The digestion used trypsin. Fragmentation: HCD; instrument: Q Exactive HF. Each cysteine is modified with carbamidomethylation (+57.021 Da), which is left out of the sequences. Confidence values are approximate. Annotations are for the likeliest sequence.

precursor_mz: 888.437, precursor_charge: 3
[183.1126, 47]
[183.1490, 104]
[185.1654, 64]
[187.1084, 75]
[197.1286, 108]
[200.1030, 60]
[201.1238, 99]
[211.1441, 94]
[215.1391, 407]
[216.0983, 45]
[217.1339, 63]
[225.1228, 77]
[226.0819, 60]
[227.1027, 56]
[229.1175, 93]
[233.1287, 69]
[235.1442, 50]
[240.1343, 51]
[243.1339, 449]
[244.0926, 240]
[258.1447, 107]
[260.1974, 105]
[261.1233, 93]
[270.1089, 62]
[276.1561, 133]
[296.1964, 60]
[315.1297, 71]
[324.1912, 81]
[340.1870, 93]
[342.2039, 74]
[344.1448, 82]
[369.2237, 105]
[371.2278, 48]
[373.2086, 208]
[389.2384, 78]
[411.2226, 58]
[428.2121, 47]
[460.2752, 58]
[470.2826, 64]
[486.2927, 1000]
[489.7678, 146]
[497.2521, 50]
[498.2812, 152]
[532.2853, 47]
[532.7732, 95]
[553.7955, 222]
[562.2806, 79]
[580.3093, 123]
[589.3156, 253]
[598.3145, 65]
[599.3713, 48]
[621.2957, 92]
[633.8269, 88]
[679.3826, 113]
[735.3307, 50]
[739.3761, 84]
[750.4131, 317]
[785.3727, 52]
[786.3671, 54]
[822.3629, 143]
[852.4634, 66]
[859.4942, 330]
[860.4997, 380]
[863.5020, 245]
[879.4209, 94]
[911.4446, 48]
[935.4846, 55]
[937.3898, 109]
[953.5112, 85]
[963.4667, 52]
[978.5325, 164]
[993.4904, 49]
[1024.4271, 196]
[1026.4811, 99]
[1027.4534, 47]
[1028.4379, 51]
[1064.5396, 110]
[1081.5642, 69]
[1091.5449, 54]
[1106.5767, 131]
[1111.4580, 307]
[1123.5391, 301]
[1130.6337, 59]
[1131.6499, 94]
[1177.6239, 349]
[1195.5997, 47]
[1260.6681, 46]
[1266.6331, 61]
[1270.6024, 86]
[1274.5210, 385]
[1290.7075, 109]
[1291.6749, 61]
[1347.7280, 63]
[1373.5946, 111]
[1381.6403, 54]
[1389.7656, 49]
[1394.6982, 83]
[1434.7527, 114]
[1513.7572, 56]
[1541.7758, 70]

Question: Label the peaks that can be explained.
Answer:
260.1974: y2 +LK
389.2384: y3 +E
460.2752: y4 +A
735.3307: y6 +N(deam)C
822.3629: y7 +S
937.3898: y8 +D
1024.4271: y9 +S
1111.4580: y10 +S
1274.5210: y11 +Y
1373.5946: y12 +V
215.1391: b2 +LT
580.3093: b5 +LHD
679.3826: b6 +V
340.1870: b6^2
750.4131: b7 +A
863.5020: b8 +I
978.5325: b9 +D
489.7678: b9^2
1106.5767: b10 +Q
553.7955: b10^2
1177.6239: b11 +A
589.3156: b11^2
1290.7075: b12 +L
1389.7656: b13 +V
371.2278: y3-H2O
197.1286: b2-H2O
315.1297: int(DQA)
428.2121: int(AIDQ)

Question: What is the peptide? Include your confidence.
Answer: LTLHDVAIDQALVYSSDSN(deam)CAELK - 95%

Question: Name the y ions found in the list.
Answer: y2, y3, y4, y6, y7, y8, y9, y10, y11 and y12.

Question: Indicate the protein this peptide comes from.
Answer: Protein F37C4.5 (F37C4.5, O44400, Caenorhabditis elegans), residues 10 to 33.